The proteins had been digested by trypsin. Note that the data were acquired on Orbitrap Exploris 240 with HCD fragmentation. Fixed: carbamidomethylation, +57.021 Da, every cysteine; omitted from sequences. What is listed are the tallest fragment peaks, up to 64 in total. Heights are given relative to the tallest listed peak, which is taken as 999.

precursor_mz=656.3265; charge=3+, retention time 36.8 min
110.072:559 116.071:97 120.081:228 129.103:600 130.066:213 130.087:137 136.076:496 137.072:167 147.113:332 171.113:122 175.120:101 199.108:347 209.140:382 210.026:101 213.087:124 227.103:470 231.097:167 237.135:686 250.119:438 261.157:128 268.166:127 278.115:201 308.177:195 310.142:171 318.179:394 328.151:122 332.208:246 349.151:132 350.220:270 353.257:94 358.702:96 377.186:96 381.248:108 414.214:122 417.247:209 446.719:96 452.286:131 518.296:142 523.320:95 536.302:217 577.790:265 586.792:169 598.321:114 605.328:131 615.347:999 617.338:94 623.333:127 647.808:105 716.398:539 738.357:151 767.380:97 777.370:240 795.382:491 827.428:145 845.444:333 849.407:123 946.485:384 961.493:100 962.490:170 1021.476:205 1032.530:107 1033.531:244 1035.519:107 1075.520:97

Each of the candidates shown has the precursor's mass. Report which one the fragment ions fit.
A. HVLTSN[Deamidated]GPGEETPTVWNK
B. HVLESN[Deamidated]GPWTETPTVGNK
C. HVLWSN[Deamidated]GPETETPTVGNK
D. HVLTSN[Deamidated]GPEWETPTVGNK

Option C: HVLWSN[Deamidated]GPETETPTVGNK.

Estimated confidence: high
Explained peaks: imm(H) = 110.072 | y1-H2O = 129.103 | y1-NH3 = 130.087 | y1 = 147.113 | internal-TP-CO = 171.113 | internal-TP = 199.108 | a2 = 209.140 | internal-ET-H2O = 213.087 | internal-PE = 227.103 | internal-ET = 231.097 | b2 = 237.135 | y2 = 261.157 | y6(2+) = 308.177 | internal-PET-H2O = 310.142 | y3 = 318.179 | internal-PET = 328.151 | b3-H2O = 332.208 | b3 = 350.220 | y7(2+) = 358.702 | y8-H2O(2+) = 414.214 | y4 = 417.247 | b8(2+) = 446.719 | y5 = 518.296 | b4 = 536.302 | y11-H2O(2+) = 577.790 | y11(2+) = 586.792 | y6-NH3 = 598.321 | y6 = 615.347 | b5 = 623.333 | y7 = 716.398 | b6 = 738.357 | b7-H2O = 777.370 | b7 = 795.382 | y8-H2O = 827.428 | y8 = 845.444 | y9 = 946.485 | b9 = 1021.476